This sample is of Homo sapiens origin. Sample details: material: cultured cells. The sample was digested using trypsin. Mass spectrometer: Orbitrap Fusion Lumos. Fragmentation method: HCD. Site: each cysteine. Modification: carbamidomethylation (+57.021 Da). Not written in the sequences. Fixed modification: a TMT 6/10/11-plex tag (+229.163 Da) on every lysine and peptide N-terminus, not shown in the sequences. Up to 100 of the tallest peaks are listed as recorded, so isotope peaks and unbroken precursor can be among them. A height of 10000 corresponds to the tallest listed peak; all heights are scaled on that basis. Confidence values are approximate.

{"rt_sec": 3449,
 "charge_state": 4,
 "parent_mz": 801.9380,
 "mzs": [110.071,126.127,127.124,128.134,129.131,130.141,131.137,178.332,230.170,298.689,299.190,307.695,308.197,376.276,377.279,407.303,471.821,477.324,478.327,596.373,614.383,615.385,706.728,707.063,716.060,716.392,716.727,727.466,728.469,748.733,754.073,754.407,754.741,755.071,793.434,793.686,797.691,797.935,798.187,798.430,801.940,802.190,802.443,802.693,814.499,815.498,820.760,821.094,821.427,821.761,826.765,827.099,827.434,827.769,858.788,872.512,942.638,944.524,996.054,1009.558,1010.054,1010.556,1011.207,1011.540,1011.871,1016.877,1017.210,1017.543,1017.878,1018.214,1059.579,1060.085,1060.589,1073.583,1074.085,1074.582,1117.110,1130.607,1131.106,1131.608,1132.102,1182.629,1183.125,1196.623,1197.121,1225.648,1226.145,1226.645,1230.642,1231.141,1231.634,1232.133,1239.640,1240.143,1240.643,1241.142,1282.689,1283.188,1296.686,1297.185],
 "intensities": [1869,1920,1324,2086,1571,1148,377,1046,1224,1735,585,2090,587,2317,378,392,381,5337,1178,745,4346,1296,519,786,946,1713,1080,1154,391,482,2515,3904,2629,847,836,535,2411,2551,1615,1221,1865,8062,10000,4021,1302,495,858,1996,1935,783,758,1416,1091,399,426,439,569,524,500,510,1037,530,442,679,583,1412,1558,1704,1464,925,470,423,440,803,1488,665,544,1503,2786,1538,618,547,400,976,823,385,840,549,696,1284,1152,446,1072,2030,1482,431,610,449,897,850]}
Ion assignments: 110.071 Imm-H, 126.127 tag reporter, 127.124 tag reporter, 128.134 tag reporter, 129.131 tag reporter, 130.141 tag reporter, 131.137 tag reporter, 230.170 intact tag, 298.689 y3-18^2+, 299.190 y3-18^2+ 13C, 307.695 y3^2+, 308.197 y3^2+ 13C, 376.276 y1, 377.279 y1 13C, 407.303 b3^2+, 471.821 b4^2+, 477.324 y2, 478.327 y2 13C, 596.373 y3-18, 614.383 y3, 615.385 y3 13C, 716.060 b15^3+, 716.392 b15^3+ 13C, 716.727 b15^3+ 13C2, 727.466 y4, 728.469 y4 13C, 754.073 b16^3+, 754.407 b16^3+ 13C, 754.741 b16^3+ 13C2, 755.071 b16^3+ 13C3, 797.691 p-17^4+, 797.935 p-17^4+ 13C, 798.187 p-17^4+ 13C2, 801.940 p^4+, 814.499 y5, 815.498 y5 13C, 826.765 b18^3+, 827.099 b18^3+ 13C, 827.434 b18^3+ 13C2, 827.769 b18^3+ 13C3, 942.638 b4, 1009.558 b14^2+, 1010.054 b14^2+ 13C, 1010.556 b14^2+ 13C2, 1059.579 y7, 1060.589 y7 13C, 1073.583 b15^2+, 1074.085 b15^2+ 13C, 1074.582 b15^2+ 13C2, 1130.607 b16^2+, 1131.106 b16^2+ 13C, 1131.608 b16^2+ 13C2, 1132.102 b16^2+ 13C3, 1230.642 b18-18^2+, 1231.141 b18-17^2+, 1231.634 b18-17^2+ 13C, 1232.133 b18-17^2+ 13C2, 1239.640 b18^2+, 1240.143 b18^2+ 13C, 1240.643 b18^2+ 13C2, 1241.142 b18^2+ 13C3
Rank 1: KLLEGEESRLESGMQNMSIHTK (secure, 99%)
Molecular formula: C128[13C]12H237N34[15N]3O43S2
Precursor error: -0.7 ppm
Explained intensity: 62%
Backbone bonds with an ion: 10 of 21
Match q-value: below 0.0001
Taxon: Homo sapiens